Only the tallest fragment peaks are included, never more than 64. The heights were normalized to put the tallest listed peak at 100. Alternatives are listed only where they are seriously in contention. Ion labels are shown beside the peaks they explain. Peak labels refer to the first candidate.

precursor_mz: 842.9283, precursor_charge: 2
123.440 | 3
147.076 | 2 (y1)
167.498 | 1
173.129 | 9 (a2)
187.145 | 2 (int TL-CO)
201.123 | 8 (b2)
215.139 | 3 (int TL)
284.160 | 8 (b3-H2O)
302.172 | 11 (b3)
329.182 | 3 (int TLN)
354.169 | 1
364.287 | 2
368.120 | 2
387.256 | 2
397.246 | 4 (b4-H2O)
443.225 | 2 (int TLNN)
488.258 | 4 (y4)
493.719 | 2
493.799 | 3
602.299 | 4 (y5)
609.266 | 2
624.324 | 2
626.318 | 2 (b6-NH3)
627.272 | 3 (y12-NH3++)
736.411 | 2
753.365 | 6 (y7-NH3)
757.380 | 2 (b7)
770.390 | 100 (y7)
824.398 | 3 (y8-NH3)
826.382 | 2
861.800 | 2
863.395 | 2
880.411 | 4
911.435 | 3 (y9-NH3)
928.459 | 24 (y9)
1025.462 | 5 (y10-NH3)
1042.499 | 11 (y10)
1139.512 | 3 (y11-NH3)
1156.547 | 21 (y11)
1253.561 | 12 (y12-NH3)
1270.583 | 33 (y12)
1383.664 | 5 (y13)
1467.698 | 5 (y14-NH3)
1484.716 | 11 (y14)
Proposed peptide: TVTLNNNSAPANRANQ (99%)
Formula: C67H113N25O26
Monoisotopic mass: 1683.8289 Da
Explained intensity: 90%
Bond coverage: 10 of 15
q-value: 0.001
Organism: Homo sapiens
Neutral mass: 1683.842 Da
Residues whose order the peaks leave open: T1-V2, S8-A9, P10-A11, R13-N15

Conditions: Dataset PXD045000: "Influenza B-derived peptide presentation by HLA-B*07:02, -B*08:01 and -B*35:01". The specimen is from Homo sapiens. The sample: strain: C1R.B*35:01; material: B-lymphoblastoid cells; genotype: transfected with HLA-B*35:01; treatment: uninfected; extract: HLA class I peptides immunopurified with W6/32 antibody; fraction: pool 6. Digestion: none; peptides measured without protease treatment. Instrument: Q Exactive.